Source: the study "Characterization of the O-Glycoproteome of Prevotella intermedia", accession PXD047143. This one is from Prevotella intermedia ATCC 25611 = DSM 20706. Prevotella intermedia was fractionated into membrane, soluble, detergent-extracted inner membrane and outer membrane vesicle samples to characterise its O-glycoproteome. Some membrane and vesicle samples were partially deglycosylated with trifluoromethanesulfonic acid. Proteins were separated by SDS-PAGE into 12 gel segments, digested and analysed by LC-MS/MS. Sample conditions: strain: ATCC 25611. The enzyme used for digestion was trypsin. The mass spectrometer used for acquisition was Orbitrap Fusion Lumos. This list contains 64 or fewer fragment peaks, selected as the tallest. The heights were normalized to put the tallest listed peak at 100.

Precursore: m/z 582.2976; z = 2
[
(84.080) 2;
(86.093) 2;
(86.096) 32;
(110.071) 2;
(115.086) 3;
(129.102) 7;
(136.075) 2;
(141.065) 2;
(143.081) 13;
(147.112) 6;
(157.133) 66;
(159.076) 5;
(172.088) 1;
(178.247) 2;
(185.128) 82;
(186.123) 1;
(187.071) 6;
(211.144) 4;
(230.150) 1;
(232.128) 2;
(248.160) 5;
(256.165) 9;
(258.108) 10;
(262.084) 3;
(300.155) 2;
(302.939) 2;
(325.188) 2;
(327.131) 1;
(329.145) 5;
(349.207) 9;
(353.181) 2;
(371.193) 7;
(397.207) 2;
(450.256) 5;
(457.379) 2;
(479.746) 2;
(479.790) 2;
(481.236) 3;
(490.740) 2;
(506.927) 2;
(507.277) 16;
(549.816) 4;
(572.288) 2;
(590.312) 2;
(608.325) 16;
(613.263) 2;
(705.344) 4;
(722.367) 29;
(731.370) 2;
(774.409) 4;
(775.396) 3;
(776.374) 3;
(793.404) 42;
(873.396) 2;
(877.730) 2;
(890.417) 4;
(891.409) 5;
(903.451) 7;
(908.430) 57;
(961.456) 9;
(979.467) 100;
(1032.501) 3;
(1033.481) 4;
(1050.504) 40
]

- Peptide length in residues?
  The peptide is 12 residues long.

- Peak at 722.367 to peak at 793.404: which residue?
  Here the gap is 71.037, a match for alanine (A) with its residue mass of 71.037.

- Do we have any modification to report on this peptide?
  Negative.

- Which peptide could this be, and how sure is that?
  LAADANTGTTTK, confident

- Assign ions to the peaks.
  84.080,imm(K-NH3)
86.096,imm(L/I)
115.086,internal-AA-CO
129.102,y1-H2O
141.065,internal-TG-H2O
143.081,internal-AA
147.112,y1
157.133,a2
159.076,internal-TG
185.128,b2
187.071,internal-AD
230.150,y2-H2O
248.160,y2
256.165,b3
258.108,internal-AAD
329.145,internal-AADA
349.207,y3
353.181,b4-H2O
371.193,b4
397.207,y8²⁺
450.256,y4
481.236,y10-H2O²⁺
507.277,y5
590.312,y6-H2O
608.325,y6
705.344,y7-NH3
722.367,y7
775.396,y8-H2O
776.374,y8-NH3
793.404,y8
890.417,y9-H2O
891.409,y9-NH3
908.430,y9
961.456,y10-H2O
979.467,y10
1032.501,y11-H2O
1033.481,y11-NH3
1050.504,y11

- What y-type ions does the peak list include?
  y1, y2, y3, y4, y5, y6, y7, y8, y9, y10 and y11.

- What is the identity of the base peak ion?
  The peak at m/z 979.467 is assigned to y10, which represents the last 10 residues (ADANTGTTTK), charge 1+.

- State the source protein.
  Hemin-binding protein (CTM58_03705, A0A2M8TTK8), residues 303 to 314 (shared; other genes: 11).